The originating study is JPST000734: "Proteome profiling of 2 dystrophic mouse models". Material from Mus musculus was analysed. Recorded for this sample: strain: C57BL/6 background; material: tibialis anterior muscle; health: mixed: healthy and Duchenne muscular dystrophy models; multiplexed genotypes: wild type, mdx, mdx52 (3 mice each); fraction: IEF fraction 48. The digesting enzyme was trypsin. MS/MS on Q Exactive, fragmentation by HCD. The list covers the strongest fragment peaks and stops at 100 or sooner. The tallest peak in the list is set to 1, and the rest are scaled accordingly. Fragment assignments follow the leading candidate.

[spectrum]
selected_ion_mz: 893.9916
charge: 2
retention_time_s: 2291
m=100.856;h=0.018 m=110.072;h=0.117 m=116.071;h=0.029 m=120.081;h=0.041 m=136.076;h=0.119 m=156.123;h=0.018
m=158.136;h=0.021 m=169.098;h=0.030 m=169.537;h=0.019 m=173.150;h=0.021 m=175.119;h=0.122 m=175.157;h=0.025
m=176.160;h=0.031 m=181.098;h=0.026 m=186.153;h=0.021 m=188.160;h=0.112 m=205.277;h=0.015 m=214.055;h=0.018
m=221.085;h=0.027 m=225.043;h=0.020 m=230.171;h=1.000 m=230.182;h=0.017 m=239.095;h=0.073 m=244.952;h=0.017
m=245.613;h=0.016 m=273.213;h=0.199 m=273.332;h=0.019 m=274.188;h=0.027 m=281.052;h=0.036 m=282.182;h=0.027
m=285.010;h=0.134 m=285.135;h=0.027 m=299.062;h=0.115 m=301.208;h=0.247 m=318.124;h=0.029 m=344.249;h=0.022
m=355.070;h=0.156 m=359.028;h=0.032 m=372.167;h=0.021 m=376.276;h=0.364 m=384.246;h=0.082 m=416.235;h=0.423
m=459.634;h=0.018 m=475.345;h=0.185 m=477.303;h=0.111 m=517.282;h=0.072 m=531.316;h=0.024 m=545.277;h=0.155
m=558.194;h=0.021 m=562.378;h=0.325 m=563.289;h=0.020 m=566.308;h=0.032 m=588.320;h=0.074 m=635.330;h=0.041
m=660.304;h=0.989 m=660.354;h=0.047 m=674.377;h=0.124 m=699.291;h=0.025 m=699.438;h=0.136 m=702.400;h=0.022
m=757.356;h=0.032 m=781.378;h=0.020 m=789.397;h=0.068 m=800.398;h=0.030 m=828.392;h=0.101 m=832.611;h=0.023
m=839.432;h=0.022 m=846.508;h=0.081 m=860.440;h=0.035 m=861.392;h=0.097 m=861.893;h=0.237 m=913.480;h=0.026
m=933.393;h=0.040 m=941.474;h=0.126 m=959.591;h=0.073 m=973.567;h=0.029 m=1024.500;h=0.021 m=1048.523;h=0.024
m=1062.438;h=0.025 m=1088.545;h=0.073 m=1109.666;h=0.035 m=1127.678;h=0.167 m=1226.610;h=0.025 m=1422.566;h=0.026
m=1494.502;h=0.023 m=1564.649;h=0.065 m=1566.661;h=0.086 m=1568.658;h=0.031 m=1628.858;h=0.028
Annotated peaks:
- y1 +K(tmt), 376.276
- y2 +V, 475.345
- y3 +S, 562.378
- y4 +H, 699.438
- y5 +F, 846.508
- y6 +L, 959.591
- y8 +PA, 1127.678
- b1 +(tmt)-A, 301.208
- b2 +D, 416.235
- b3 +E, 545.277
- b4 +D, 660.304
- b5 +P, 757.356
- b6 +A, 828.392
- b7 +L, 941.474
- b8 +F, 1088.545
- y8-H2O, 1109.666
- a1, 273.213
- a3, 517.282
- a6, 800.398
- a7, 913.480
- internal PA, 169.098
- internal PAL, 282.182
- internal FH, 285.135
- internal FHS, 372.167
- internal PALFH, 566.308
- Imm-H, 110.072
- Imm-F, 120.081
- tag ion, 230.171
Proposed sequence: (tmt)-ADEDPALFHSVK(tmt)
Match confidence: confident, 99%
Molecular formula: C75[13C]8H129N17[15N]2O24; Share of listed intensity explained: 64%; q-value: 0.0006; Source protein: Phosphatidylinositol transfer protein beta isoform (Pitpnb, P53811); Residues: 156-167; Taxon: Mus musculus; Neutral mass: 1785.969 Da; Residues the ladder does not order: none